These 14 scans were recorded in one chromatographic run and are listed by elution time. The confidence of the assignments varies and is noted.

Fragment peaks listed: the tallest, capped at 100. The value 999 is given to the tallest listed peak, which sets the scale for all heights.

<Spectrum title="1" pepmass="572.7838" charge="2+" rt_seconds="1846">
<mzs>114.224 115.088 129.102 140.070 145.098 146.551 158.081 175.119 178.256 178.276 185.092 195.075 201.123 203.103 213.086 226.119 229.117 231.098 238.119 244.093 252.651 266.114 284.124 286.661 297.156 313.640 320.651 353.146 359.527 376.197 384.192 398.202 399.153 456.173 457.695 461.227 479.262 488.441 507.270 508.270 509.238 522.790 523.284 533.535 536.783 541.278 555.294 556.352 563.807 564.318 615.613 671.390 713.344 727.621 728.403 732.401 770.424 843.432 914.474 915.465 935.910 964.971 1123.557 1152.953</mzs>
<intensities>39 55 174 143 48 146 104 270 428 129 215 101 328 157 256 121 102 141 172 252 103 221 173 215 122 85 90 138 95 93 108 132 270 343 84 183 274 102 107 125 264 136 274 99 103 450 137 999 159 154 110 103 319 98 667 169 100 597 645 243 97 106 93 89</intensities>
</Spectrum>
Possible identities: {"ETADGVPVNSR": "99%"}
Modified residues: none | Precursor mass error: +0.9 ppm
Fragment ions: 175.119 y1 | 376.197 y3 | 286.661 y5^2+ | 671.390 y6 | 728.403 y7 | 843.432 y8 | 914.474 y9 | 508.270 y10^2+ | 231.098 b2 | 555.294 y5-NH3 | 213.086 b2-H2O | 284.124 b3-H2O | 399.153 b4-H2O | 456.173 b5-H2O | 203.103 a2 | 244.093 internal ADG | 398.202 internal PVNS

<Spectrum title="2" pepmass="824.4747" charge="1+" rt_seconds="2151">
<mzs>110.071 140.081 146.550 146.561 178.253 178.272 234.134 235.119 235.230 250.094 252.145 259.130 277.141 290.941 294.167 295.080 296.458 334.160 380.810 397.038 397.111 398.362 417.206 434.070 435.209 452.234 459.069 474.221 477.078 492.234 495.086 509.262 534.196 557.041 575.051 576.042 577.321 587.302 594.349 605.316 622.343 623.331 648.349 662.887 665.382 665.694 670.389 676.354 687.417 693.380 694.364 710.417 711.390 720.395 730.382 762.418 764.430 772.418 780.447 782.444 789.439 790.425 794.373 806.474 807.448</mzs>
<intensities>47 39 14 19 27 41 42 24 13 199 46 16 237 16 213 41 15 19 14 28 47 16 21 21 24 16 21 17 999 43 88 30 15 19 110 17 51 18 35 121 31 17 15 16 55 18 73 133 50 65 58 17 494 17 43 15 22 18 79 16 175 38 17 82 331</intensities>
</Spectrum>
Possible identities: {"HRGTGIAL": "95%"}
Modified residues: none | Precursor mass error: +1.2 ppm
Fragment ions: 687.417 y7 | 294.167 b2 | 452.234 b4 | 509.262 b5 | 622.343 b6 | 693.380 b7 | 670.389 y7-NH3 | 435.209 b4-NH3 | 492.234 b5-NH3 | 605.316 b6-NH3 | 676.354 b7-NH3 | 594.349 a6 | 665.382 a7 | 806.474 p-H2O | 807.448 p-NH3 | 110.071 imm H

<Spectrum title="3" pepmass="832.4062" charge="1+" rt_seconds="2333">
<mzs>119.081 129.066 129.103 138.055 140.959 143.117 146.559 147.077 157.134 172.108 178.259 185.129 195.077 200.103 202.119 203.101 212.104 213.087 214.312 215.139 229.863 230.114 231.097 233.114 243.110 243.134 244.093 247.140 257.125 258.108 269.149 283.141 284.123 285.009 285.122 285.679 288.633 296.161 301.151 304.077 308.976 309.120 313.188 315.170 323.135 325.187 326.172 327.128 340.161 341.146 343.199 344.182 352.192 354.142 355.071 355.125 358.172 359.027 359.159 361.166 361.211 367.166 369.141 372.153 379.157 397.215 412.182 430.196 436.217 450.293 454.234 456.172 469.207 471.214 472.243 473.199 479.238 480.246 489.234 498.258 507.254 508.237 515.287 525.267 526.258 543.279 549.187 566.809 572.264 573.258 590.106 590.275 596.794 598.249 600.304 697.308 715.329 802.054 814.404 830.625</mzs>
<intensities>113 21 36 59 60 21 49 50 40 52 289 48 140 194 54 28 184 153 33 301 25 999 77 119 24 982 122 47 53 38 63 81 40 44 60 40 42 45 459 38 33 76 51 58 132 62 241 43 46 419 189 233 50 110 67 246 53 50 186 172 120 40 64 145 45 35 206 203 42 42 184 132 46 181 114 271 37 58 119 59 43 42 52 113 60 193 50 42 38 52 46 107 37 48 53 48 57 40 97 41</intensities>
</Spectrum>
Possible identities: {"IETQAGDV": "95%"}
Modified residues: none | Precursor mass error: +1.8 ppm
Fragment ions: 233.114 y2 | 361.166 y4 | 489.234 y5 | 590.275 y6 | 243.134 b2 | 344.182 b3 | 472.243 b4 | 543.279 b5 | 600.304 b6 | 715.329 b7 | 471.214 y5-H2O | 572.264 y6-H2O | 573.258 y6-NH3 | 454.234 b4-H2O | 525.267 b5-H2O | 526.258 b5-NH3 | 697.308 b7-H2O | 215.139 a2 | 515.287 a5 | 814.404 p-H2O | 244.093 internal AGD | 257.125 internal QAG | 283.141 internal TQA-H2O | 301.151 internal TQA | 341.146 internal ETQ-H2O | 358.172 internal TQAG | 359.159 internal ETQ | 372.153 internal QAGD | 430.196 internal ETQA

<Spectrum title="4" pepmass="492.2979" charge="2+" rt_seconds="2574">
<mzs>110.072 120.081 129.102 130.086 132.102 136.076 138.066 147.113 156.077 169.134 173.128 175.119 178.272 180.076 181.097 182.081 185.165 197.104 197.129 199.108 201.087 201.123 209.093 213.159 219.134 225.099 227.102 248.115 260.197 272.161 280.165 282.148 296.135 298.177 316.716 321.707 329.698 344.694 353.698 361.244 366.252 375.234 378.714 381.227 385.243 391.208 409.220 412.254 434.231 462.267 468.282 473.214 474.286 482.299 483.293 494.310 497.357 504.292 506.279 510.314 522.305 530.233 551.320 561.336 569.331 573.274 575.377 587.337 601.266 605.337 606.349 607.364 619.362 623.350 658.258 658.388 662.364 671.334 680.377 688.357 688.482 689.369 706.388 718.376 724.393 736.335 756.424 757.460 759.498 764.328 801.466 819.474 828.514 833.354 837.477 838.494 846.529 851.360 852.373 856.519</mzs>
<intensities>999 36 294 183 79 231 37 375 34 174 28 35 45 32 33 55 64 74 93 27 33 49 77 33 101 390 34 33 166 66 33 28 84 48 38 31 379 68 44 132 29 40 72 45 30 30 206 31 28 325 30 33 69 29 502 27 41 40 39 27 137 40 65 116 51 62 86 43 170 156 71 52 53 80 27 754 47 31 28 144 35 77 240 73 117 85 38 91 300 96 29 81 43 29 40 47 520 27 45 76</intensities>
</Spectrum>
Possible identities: {"HSTLTLAIK": "65%"}
Fragment ions: 147.113 y1 | 260.197 y2 | 759.498 y7 | 846.529 y8 | 225.099 b2 | 724.393 b7 | 837.477 b8 | 129.102 y1-H2O | 130.086 y1-NH3 | 828.514 y8-H2O | 706.388 b7-H2O | 353.698 b7-H2O^2+ | 819.474 b8-H2O | 197.104 a2 | 483.293 p-H2O^2+ | 110.072 imm H

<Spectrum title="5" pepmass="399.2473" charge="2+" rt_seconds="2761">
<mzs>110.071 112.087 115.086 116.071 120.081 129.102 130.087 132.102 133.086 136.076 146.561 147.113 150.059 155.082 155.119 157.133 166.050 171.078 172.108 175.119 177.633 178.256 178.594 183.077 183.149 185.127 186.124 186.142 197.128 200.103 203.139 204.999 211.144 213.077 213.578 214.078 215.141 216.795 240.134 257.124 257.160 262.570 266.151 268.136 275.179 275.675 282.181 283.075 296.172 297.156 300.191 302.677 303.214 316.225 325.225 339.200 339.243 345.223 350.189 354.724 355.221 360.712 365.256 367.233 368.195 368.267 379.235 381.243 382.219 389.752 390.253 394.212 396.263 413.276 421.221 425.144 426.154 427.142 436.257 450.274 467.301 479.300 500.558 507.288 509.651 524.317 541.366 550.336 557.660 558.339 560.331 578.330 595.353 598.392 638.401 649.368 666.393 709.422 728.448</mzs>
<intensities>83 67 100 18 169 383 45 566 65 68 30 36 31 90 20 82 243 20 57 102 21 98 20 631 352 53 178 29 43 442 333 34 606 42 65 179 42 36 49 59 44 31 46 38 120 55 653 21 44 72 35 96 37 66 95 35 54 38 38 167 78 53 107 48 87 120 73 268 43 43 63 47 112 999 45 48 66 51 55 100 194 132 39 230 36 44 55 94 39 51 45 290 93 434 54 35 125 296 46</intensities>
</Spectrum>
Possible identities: {"AQGKPLAL": "95%"}
Modified residues: none | Precursor mass error: -0.8 ppm
Fragment ions: 132.102 y1 | 203.139 y2 | 316.225 y3 | 413.276 y4 | 541.366 y5 | 598.392 y6 | 200.103 b2 | 257.124 b3 | 595.353 b6 | 666.393 b7 | 185.127 y2-H2O | 709.422 y7-NH3 | 183.077 b2-NH3 | 368.195 b4-NH3 | 578.330 b6-NH3 | 649.368 b7-NH3 | 172.108 a2 | 638.401 a7 | 282.181 internal PLA | 396.263 internal GKPL

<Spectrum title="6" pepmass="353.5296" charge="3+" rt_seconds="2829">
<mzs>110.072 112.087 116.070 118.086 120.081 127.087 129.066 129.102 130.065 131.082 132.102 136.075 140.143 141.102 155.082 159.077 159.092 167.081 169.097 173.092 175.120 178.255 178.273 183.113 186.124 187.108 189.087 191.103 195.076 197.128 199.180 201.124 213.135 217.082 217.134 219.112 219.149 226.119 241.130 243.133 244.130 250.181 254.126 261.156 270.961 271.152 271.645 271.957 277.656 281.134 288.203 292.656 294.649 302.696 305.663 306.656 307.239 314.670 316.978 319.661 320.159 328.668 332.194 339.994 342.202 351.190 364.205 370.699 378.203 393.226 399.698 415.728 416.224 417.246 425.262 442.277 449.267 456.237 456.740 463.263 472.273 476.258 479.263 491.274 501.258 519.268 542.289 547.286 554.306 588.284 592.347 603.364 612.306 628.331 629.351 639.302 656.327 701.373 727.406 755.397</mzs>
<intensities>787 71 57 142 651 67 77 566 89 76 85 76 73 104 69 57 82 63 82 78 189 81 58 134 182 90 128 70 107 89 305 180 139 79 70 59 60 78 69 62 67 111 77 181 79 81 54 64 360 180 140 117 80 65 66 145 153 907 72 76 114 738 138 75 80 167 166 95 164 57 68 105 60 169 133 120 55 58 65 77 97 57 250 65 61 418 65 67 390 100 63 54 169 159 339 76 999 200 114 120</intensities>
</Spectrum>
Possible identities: no peptide assigned

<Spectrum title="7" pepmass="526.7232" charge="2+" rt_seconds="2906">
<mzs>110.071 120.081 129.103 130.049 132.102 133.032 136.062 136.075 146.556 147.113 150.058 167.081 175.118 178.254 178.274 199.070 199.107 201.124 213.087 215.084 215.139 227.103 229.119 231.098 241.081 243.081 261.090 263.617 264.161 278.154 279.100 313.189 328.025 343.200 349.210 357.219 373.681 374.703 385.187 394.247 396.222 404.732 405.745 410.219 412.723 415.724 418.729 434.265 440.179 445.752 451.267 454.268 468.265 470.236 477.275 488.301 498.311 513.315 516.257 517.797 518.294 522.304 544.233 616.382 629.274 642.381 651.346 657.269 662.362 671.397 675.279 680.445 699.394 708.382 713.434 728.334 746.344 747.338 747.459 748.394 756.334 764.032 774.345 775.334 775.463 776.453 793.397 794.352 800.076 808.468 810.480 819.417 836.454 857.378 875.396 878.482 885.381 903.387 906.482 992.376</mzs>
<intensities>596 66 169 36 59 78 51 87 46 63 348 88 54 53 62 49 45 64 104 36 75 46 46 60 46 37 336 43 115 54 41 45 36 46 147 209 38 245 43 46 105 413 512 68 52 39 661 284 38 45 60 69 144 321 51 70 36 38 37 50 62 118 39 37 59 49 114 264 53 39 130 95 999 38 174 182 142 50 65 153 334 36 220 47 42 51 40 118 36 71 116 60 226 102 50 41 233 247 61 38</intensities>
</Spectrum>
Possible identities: {"EEERMVEM": "90%"}
Modified residues: none | Precursor mass error: +0.4 ppm
Fragment ions: 150.058 y1 | 279.100 y2 | 794.352 y6 | 544.233 b4 | 675.279 b5 | 774.345 b6 | 903.387 b7 | 261.090 y2-H2O | 241.081 b2-H2O | 263.617 b4-H2O^2+ | 657.269 b5-H2O | 756.334 b6-H2O | 885.381 b7-H2O | 231.098 a2 | 875.396 a7 | 516.257 internal ERMV

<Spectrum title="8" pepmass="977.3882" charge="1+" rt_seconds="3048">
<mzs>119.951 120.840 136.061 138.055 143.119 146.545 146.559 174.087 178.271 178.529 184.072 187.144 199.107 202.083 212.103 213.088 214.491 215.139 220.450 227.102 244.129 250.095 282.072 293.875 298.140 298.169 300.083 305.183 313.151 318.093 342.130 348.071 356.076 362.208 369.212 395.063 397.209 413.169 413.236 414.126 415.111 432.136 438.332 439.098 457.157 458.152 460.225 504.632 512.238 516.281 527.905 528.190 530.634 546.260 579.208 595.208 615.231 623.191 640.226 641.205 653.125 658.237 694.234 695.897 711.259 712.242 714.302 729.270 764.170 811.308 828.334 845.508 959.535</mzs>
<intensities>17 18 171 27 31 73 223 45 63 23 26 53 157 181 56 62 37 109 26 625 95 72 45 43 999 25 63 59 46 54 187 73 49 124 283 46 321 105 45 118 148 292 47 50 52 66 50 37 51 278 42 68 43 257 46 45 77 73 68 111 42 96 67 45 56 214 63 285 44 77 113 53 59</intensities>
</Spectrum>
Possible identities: {"NSDDPEAVM": "95%"}
Modified residues: none | Precursor mass error: +0.2 ppm
Fragment ions: 546.260 y5 | 202.083 b2 | 432.136 b4 | 658.237 b6 | 729.270 b7 | 828.334 b8 | 414.126 b4-H2O | 415.111 b4-NH3 | 640.226 b6-H2O | 641.205 b6-NH3 | 711.259 b7-H2O | 712.242 b7-NH3 | 811.308 b8-NH3 | 174.087 a2 | 298.140 internal PEA | 300.083 internal SDD-H2O | 318.093 internal SDD | 342.130 internal DPE | 397.209 internal PEAV | 413.169 internal DPEA | 457.157 internal DDPE

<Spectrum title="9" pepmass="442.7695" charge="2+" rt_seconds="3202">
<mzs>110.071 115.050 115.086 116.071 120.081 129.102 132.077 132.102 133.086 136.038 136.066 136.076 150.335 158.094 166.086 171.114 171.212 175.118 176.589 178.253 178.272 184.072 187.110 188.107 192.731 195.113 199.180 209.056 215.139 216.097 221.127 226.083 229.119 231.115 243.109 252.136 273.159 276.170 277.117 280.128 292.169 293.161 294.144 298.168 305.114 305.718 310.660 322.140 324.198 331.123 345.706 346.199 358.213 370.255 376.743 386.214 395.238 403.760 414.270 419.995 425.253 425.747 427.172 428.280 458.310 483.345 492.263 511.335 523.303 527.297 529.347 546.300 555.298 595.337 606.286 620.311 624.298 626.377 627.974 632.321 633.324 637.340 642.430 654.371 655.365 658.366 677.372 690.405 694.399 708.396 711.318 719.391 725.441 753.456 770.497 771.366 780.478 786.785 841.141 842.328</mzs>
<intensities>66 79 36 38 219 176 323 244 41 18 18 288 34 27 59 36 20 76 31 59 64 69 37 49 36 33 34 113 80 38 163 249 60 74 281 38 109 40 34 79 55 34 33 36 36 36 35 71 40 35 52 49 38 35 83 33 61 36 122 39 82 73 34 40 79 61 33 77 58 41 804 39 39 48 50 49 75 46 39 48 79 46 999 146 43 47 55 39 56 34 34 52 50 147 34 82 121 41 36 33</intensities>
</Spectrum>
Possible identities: {"NQLARAVL": "98%"}
Modified residues: none | Precursor mass error: +0.6 ppm
Fragment ions: 132.102 y1 | 458.310 y4 | 529.347 y5 | 642.430 y6 | 770.497 y7 | 243.109 b2 | 292.169 b5^2+ | 654.371 b6 | 753.456 y7-NH3 | 226.083 b2-NH3 | 637.340 b6-NH3 | 626.377 a6

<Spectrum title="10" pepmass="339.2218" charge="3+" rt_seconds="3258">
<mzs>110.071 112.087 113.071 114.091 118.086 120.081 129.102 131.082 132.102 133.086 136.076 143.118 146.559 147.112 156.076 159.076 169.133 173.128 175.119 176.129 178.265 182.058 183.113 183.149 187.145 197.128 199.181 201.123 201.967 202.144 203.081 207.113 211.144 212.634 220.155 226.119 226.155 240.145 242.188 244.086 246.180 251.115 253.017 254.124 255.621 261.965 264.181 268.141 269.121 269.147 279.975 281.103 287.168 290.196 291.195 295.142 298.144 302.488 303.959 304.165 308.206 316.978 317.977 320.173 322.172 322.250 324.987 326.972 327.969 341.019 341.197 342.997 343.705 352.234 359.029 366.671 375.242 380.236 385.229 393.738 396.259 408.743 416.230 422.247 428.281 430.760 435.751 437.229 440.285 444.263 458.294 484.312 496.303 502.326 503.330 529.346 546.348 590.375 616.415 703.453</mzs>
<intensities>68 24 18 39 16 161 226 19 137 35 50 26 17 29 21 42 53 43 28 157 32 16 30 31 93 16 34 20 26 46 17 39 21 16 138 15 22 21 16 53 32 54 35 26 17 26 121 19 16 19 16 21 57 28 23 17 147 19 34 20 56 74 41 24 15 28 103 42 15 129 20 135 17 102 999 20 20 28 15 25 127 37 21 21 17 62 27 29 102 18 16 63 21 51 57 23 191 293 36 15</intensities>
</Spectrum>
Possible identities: no reliable match

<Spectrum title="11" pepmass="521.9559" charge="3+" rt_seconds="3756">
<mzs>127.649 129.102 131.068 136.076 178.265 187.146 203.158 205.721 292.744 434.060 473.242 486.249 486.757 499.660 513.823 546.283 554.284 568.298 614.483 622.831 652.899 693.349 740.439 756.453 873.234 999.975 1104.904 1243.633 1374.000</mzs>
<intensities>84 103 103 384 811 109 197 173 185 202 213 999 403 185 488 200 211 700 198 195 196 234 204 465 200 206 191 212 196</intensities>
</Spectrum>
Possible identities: unassigned

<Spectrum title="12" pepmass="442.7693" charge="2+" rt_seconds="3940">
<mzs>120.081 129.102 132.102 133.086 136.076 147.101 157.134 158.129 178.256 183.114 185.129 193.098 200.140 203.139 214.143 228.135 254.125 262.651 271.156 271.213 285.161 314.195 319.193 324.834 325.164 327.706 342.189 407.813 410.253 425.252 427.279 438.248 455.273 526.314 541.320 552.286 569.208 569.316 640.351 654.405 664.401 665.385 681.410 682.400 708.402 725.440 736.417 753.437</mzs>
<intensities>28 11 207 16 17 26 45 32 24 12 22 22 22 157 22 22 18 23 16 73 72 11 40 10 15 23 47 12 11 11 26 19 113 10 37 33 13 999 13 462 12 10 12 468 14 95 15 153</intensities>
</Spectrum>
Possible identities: {"NRAINIAL": "95%"}
Modified residues: none | Precursor mass error: +0.1 ppm
Fragment ions: 132.102 y1 | 203.139 y2 | 342.189 b3 | 455.273 b4 | 569.316 b5 | 285.161 b5^2+ | 682.400 b6 | 753.437 b7 | 185.129 y2-H2O | 254.125 b2-NH3 | 325.164 b3-NH3 | 438.248 b4-NH3 | 552.286 b5-NH3 | 736.417 b7-NH3 | 314.195 a3 | 427.279 a4 | 541.320 a5 | 654.405 a6 | 725.440 a7 | 200.140 internal IN-CO | 228.135 internal IN

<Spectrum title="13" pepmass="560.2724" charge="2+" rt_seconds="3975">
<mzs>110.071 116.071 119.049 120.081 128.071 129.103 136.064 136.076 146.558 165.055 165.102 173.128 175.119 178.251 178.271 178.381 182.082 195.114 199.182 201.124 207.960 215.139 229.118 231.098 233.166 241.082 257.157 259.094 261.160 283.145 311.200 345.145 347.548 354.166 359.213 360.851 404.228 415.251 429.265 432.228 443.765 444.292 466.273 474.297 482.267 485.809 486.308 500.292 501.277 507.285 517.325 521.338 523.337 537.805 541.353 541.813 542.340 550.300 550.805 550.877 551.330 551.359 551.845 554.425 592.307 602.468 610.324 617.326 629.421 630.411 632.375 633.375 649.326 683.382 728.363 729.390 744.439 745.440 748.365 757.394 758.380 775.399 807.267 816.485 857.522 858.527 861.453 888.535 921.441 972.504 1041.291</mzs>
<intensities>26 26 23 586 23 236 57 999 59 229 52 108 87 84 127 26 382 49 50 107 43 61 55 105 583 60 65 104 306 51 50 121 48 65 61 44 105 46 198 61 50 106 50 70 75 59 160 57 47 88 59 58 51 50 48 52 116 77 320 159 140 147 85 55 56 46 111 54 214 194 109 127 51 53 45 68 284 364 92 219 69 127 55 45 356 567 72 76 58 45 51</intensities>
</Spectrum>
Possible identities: {"EEIKQFYY": "80%"}
Fragment ions: 182.082 y1 | 345.145 y2 | 748.365 y5 | 861.453 y6 | 259.094 b2 | 775.399 b6 | 241.082 b2-H2O | 354.166 b3-H2O | 482.267 b4-H2O | 610.324 b5-H2O | 757.394 b6-H2O | 758.380 b6-NH3 | 921.441 b7-NH3 | 231.098 a2 | 404.228 internal KQF | 120.081 imm F | 136.076 imm Y

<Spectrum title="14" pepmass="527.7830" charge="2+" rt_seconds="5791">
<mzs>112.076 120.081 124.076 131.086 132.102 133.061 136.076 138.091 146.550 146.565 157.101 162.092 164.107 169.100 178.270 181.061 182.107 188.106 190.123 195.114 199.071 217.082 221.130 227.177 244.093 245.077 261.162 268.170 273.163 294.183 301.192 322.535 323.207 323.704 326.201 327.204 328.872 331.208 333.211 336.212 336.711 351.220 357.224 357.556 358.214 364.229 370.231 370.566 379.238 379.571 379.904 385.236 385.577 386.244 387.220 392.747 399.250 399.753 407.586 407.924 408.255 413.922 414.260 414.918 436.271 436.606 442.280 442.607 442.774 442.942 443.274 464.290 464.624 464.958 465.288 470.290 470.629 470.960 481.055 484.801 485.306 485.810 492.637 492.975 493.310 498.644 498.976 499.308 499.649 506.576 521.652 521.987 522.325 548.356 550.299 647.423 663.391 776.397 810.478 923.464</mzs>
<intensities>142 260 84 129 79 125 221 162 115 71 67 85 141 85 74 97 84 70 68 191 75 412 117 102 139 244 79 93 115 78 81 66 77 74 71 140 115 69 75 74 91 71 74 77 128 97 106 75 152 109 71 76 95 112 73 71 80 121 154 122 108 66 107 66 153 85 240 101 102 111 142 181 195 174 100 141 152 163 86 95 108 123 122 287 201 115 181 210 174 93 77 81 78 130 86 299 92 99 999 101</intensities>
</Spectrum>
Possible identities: {"DEYVRLFL": "85%"}
Modified residues: none | Precursor mass error: +1.8 ppm
Fragment ions: 132.102 y1 | 548.356 y4 | 647.423 y5 | 245.077 b2 | 776.397 b6 | 923.464 b7 | 261.162 y2-H2O | 217.082 a2 | 120.081 imm F | 136.076 imm Y

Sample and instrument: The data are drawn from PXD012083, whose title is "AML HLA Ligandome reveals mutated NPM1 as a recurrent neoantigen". The sample was obtained from Homo sapiens. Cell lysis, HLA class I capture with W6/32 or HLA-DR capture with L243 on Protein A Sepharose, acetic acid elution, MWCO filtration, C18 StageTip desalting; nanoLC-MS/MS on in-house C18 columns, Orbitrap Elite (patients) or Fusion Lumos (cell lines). Recorded for this sample: clinical group: acute myeloid leukemia; extract: HLA-bound peptides (immunoprecipitation). Prep note: protease digestion skipped. The fragments were produced by HCD.